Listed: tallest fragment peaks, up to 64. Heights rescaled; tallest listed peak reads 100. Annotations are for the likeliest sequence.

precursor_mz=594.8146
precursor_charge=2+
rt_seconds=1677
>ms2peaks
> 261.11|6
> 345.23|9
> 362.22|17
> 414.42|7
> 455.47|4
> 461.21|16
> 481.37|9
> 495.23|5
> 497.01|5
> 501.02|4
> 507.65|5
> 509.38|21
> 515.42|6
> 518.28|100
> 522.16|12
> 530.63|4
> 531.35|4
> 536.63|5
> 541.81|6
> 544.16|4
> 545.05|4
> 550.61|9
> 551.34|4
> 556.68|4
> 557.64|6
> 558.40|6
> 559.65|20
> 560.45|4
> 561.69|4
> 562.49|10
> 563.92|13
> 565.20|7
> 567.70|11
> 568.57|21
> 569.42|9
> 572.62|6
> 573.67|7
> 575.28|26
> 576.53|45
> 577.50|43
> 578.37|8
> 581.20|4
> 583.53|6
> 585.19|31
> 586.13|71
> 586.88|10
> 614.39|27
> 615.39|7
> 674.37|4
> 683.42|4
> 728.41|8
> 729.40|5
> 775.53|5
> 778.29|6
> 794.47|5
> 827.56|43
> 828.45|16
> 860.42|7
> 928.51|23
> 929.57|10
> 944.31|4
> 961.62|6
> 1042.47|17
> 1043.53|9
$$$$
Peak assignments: 261.11 [y2], 362.22 [y3], 461.21 [y4], 575.28 [y5], 674.37 [y6], 775.53 [y7], 515.42 [b5], 614.39 [b6], 728.41 [b7], 827.56 [b8], 928.51 [b9], 1042.47 [b10], 345.23 [y3-NH3], 586.13 [parent-H2O++], 615.39 [b6 iso1], 729.40 [b7 iso1], 929.57 [b9 iso1]
Proposed peptides:
  KVDATVNVTNQ - 99%
Chemical formula: C49H85N15O19
Calculated monoisotopic mass: 1187.6146 Da
Error: +0.0 ppm
Explained intensity: 35%
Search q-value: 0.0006
Observed mass: 1187.615 Da
Residues whose order the peaks leave open: K1-A4

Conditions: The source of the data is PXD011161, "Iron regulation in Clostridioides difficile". The sample comes from Clostridioides difficile 050-P50-2011. Sample conditions: material: cells (cytoplasmic proteome); genotype: wild type; treatment: low iron; dose: 0.2 µM iron; time: exponential growth phase; medium: Clostridium difficile minimal medium (CDMM). Cleaved with trypsin. Tandem mass spectra were obtained on LTQ Orbitrap Elite by means of CID fragmentation. Expect fragment mass errors of up to 0.5 m/z.